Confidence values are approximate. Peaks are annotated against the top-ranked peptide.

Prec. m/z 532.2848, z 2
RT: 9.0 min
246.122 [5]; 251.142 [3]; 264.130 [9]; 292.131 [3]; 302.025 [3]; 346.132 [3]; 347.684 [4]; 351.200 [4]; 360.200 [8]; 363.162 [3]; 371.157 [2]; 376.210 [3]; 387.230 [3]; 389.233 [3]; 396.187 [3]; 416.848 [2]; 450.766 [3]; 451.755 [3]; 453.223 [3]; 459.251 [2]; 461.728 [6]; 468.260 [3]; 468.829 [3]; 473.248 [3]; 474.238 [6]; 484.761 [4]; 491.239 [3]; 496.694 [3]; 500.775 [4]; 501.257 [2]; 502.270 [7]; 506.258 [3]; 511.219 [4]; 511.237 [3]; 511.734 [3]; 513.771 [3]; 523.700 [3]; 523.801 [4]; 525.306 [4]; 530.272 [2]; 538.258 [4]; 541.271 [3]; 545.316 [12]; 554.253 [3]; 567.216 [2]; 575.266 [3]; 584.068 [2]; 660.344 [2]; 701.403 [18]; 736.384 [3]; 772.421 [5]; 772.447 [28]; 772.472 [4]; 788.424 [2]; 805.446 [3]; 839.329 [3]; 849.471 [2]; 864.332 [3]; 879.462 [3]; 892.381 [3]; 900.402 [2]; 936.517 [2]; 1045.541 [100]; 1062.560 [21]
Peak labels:
* 264.130 = a2
* 292.131 = b2
* 351.200 = y7^2
* 360.200 = y4
* 363.162 = b3
* 468.260 = y9^2
* 545.316 = y5
* 701.403 = y7
* 772.447 = y8
Suggested sequence: QYAGVK(cam)GGAR
Est. probability: 0.65
Alternative assignments: another sequence or form (0.35)

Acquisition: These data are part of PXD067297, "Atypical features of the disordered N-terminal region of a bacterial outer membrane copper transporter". Material from Caulobacter vibrioides NA1000 was analysed. The sample: strain: NA1000; medium: PYE. Digested with trypsin. Acquisition was done on timsTOF Pro.